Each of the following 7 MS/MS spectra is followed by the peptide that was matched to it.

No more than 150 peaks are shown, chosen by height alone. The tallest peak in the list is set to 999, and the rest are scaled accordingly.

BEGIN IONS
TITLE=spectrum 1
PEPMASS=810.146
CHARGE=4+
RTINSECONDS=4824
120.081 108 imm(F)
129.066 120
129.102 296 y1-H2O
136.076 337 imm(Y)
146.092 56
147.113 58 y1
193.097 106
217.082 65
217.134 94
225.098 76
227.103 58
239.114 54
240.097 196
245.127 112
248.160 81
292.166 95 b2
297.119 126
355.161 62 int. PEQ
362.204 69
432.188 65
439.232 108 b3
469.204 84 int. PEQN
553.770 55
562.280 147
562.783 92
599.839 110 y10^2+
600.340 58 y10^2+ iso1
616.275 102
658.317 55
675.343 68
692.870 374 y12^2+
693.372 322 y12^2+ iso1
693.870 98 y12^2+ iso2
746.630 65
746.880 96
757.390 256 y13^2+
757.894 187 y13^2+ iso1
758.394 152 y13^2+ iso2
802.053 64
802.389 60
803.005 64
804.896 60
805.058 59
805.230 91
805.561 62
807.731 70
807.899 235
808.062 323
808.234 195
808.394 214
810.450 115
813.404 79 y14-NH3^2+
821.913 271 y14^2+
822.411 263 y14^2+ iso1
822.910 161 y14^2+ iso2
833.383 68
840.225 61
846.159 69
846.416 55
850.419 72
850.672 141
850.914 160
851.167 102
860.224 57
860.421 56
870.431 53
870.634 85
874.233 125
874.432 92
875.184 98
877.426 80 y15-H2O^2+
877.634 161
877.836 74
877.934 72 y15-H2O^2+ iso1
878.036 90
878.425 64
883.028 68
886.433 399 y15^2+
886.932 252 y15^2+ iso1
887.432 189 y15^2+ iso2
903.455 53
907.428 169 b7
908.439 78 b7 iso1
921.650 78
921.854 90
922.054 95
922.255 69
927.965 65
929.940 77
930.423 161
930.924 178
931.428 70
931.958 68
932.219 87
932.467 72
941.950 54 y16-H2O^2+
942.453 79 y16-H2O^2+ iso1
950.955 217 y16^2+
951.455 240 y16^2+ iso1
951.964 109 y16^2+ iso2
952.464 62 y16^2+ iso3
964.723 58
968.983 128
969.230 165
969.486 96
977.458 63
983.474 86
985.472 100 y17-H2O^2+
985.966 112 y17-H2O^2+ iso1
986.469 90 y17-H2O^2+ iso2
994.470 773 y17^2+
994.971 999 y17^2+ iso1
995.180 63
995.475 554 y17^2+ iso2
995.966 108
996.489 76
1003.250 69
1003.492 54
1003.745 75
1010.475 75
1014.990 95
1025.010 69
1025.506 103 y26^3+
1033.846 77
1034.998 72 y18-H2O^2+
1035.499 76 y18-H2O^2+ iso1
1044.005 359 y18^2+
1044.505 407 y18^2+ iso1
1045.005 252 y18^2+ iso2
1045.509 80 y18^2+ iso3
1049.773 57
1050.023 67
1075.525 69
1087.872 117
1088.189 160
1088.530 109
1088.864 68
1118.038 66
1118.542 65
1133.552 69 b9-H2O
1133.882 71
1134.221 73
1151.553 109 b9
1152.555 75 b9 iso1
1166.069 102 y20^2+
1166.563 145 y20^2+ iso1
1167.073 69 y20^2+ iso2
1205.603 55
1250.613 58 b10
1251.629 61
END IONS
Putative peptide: YKFPEQNPFVSEEEEGEVASVGYRYRK, probability 99%
Molecular formula: C146H213N37O47; Calculated monoisotopic mass: 3236.5415 Da; Explained intensity: 53%; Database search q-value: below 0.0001

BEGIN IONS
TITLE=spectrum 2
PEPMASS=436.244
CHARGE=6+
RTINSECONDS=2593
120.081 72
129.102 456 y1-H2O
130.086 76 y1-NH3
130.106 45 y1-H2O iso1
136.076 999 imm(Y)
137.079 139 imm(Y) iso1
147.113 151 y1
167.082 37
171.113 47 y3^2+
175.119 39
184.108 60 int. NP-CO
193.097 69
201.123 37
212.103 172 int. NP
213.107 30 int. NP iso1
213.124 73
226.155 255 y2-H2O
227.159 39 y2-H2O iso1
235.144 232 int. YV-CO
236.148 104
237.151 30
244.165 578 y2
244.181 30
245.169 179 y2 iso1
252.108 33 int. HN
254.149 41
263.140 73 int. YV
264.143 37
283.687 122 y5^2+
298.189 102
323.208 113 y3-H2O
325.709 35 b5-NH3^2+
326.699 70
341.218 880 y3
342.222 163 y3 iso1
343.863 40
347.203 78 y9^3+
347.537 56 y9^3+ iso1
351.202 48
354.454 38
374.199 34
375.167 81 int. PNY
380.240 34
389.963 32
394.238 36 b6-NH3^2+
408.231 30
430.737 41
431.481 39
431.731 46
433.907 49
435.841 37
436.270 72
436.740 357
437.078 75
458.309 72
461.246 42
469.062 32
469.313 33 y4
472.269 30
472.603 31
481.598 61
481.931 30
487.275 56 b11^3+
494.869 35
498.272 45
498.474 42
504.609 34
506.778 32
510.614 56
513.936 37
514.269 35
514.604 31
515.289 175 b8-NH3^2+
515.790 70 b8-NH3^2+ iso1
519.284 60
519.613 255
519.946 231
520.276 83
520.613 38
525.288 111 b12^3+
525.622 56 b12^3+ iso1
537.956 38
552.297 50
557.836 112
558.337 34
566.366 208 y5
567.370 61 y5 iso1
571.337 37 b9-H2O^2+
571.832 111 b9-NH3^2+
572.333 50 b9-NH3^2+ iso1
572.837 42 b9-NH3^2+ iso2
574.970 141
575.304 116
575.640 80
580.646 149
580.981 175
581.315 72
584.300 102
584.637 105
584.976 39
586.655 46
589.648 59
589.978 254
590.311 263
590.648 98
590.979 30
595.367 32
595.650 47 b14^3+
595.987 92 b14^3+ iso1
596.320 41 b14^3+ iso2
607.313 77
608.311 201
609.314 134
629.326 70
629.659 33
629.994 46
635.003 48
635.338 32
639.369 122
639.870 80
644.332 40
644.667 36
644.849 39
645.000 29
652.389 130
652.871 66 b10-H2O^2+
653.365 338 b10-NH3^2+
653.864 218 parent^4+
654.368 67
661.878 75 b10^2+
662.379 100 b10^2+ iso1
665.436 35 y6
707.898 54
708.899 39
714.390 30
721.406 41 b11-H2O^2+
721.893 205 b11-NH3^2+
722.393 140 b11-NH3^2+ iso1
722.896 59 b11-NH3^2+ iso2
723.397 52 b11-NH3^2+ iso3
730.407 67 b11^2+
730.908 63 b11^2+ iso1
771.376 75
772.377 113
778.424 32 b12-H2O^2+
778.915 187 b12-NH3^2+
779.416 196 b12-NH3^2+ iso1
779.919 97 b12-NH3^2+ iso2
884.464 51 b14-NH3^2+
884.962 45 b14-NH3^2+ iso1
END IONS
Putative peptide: QLLRRHQNLYHNPNYVPKPPK, probability 99%
Molecular formula: C119H186N38O29; Calculated monoisotopic mass: 2611.4248 Da; Explained intensity: 56%; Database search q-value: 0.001

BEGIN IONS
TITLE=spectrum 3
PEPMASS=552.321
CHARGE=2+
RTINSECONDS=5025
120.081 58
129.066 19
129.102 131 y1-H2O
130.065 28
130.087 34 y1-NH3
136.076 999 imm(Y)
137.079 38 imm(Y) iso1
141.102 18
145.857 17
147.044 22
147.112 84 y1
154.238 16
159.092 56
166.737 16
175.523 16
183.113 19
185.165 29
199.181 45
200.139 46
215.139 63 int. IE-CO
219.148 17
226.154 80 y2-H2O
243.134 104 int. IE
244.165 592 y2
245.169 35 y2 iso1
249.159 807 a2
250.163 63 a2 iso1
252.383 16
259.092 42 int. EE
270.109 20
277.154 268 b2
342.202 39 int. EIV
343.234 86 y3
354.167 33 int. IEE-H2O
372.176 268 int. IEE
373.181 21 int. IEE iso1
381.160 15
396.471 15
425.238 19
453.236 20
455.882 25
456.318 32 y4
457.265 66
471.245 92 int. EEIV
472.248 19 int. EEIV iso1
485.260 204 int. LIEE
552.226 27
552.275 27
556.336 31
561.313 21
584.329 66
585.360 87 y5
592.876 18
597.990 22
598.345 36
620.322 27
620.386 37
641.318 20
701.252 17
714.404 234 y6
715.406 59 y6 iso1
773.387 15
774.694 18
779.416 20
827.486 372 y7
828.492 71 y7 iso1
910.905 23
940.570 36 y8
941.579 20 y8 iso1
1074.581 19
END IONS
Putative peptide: YLIEEIVPK, probability 99%
Molecular formula: C53H86N10O15; Calculated monoisotopic mass: 1102.6274 Da; Explained intensity: 82%; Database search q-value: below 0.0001

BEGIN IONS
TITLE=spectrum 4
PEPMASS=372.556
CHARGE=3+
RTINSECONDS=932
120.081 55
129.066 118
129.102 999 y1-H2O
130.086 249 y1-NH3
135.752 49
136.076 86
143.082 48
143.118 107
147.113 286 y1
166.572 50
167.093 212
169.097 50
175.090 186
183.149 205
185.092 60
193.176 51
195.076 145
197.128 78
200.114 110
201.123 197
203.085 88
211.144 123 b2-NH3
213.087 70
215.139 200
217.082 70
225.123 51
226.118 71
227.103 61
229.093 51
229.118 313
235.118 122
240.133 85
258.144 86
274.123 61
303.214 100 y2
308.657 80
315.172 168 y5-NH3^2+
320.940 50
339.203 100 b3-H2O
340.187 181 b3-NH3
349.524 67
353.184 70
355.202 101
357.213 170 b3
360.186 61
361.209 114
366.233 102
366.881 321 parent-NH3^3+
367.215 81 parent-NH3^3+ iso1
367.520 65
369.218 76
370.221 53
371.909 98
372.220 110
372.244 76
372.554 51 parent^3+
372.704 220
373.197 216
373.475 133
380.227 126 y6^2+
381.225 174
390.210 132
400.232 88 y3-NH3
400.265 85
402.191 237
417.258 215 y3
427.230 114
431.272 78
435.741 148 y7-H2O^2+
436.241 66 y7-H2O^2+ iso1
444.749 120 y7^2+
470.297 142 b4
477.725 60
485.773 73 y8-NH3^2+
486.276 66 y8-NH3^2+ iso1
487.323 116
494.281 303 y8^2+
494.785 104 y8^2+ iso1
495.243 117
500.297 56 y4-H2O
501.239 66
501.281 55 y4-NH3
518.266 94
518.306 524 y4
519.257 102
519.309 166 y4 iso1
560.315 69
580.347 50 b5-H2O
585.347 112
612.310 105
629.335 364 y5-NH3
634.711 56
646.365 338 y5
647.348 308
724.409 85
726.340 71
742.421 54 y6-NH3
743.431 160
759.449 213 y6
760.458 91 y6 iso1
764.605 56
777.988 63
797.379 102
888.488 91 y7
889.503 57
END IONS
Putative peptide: KVEIQTNRK, probability 99%
Molecular formula: C47H86N16O15; Calculated monoisotopic mass: 1114.6459 Da; Explained intensity: 46%; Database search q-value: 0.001

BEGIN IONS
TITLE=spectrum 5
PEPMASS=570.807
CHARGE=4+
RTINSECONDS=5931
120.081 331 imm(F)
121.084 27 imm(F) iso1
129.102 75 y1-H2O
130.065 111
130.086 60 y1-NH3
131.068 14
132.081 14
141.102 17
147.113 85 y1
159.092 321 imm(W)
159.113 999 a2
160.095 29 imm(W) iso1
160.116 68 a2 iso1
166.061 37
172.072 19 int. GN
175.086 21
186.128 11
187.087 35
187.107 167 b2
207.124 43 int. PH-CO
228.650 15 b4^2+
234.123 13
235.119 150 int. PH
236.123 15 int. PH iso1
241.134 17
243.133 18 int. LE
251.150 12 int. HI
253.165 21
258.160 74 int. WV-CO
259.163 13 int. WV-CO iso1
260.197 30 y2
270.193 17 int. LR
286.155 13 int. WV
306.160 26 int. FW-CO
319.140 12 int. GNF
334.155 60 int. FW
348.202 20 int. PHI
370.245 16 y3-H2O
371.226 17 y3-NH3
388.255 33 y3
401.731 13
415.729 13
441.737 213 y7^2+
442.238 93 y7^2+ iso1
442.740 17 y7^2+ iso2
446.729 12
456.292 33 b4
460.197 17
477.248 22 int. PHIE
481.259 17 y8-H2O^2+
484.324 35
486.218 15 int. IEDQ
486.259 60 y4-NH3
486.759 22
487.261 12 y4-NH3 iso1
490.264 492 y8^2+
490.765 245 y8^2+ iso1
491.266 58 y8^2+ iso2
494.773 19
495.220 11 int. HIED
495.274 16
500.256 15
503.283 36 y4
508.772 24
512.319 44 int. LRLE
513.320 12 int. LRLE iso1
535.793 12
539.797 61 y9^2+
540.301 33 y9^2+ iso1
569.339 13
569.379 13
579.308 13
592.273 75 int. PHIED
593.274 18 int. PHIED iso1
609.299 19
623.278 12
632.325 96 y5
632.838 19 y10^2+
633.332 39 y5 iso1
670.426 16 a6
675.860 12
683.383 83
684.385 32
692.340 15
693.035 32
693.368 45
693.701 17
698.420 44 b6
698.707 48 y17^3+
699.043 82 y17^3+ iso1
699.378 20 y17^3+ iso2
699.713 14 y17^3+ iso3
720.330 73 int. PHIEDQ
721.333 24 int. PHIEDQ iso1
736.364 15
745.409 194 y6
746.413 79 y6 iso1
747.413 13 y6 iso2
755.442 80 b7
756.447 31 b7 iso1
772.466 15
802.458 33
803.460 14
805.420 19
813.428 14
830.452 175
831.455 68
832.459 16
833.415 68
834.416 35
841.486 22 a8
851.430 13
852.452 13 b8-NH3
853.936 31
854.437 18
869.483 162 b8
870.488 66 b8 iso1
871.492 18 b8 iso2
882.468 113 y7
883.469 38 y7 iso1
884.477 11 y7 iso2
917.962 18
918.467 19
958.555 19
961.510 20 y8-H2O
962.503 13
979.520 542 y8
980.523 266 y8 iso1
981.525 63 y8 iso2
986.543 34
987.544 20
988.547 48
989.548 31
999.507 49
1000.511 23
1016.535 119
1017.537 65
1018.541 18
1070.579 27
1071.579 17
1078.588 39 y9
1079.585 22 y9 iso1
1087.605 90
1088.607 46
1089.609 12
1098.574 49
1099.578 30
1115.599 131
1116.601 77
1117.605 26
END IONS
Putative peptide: SVLRLEGNFWVPHIEDQLK, probability 99%
Molecular formula: C105H162N28O29; Calculated monoisotopic mass: 2279.2063 Da; Explained intensity: 74%; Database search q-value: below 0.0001

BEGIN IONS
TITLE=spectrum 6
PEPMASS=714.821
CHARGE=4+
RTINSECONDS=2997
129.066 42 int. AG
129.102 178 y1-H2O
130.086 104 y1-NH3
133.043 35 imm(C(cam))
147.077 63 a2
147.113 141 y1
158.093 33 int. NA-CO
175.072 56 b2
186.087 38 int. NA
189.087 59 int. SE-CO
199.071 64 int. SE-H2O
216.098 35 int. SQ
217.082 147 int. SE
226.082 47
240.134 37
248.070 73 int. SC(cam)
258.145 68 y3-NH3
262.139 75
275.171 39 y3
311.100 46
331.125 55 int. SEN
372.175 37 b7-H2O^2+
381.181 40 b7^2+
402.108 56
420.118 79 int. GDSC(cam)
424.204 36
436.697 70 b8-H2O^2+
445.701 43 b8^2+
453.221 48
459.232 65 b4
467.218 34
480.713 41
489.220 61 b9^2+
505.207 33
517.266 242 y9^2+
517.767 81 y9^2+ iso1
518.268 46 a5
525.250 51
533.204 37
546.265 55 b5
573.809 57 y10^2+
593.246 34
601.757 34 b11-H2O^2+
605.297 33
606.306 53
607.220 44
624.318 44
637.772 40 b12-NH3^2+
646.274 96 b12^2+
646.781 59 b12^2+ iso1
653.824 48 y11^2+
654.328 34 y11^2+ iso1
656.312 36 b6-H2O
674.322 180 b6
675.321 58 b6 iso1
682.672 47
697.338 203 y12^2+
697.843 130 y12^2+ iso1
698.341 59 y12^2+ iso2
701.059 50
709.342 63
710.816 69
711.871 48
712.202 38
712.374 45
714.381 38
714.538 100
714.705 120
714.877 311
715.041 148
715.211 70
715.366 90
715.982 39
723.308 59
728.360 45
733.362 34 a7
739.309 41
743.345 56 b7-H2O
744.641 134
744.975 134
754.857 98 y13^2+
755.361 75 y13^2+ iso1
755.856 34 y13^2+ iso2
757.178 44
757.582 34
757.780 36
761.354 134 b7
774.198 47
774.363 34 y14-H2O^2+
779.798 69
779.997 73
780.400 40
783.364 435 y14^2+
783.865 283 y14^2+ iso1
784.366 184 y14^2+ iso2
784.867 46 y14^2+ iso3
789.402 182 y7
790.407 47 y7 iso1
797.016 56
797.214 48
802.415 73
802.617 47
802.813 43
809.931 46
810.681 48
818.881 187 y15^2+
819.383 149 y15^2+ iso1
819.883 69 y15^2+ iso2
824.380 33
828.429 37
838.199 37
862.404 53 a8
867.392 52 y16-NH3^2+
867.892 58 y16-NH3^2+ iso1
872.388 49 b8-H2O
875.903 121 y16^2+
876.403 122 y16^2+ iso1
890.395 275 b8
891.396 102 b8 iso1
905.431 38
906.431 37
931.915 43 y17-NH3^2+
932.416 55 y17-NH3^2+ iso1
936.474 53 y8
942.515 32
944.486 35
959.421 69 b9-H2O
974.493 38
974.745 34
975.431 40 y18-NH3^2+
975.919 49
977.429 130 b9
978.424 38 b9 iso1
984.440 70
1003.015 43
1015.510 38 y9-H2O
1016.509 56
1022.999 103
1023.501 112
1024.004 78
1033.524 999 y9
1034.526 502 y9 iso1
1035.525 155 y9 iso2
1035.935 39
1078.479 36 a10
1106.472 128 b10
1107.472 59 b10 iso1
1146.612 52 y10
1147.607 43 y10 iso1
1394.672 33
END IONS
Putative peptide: SSQRSQSESENAGDSC(cam)IPFPRTC(cam)GAK, probability 99%
Molecular formula: C113H182N38O45S2; Calculated monoisotopic mass: 2855.2563 Da; Explained intensity: 67%; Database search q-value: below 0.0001

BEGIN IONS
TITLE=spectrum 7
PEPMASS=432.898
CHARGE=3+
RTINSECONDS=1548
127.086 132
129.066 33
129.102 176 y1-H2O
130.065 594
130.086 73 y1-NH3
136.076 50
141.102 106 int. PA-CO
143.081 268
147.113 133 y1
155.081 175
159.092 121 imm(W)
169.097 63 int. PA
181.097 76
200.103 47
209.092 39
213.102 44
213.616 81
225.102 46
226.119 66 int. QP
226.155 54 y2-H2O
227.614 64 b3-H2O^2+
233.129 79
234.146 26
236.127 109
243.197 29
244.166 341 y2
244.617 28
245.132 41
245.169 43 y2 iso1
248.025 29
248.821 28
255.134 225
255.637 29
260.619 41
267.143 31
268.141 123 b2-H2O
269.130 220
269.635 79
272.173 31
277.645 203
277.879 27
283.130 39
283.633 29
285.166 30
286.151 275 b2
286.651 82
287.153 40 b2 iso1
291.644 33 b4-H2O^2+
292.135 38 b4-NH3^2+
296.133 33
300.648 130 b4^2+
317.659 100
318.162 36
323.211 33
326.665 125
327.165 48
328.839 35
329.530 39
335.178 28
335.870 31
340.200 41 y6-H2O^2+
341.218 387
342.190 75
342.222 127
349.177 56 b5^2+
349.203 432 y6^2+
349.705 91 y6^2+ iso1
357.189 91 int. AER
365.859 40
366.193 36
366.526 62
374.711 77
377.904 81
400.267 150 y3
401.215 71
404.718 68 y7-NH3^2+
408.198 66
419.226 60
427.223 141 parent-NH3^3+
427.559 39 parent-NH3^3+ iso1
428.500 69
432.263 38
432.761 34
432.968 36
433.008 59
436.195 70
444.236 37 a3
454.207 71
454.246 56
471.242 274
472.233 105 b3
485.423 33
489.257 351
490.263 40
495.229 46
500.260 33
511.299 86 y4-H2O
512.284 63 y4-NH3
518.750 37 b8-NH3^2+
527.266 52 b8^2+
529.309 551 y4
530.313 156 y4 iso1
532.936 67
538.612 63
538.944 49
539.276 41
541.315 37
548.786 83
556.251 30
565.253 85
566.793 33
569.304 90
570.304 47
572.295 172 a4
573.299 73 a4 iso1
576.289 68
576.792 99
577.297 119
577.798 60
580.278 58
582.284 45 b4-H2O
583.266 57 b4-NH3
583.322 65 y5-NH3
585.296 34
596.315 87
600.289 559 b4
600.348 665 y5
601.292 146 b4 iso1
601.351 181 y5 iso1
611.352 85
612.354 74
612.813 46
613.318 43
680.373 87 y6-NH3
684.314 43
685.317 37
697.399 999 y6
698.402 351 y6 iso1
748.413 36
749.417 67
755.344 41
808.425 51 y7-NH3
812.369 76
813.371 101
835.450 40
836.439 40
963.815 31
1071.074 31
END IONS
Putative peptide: ERWQPAERPK, probability 99%
Molecular formula: C57H89N19O16; Calculated monoisotopic mass: 1295.6735 Da; Explained intensity: 49%; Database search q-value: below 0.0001

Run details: Organism(s): Trichoplusia ni. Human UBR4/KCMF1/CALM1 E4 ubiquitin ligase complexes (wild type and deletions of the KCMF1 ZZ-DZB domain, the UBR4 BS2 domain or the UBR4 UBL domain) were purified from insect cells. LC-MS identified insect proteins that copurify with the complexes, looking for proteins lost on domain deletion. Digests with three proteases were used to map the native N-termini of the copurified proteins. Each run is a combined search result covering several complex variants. Complexes overexpressed in High Five cells, purified by HisTrap and size-exclusion chromatography; in-solution urea denaturation, DTT/IAA, digestion with trypsin, LysC or AspN (semi-specific N-terminal search); Orbitrap Exploris 480. Digestion of the proteins employed trypsin. For these measurements the instrument was Orbitrap Exploris 480 and fragmentation was done by HCD.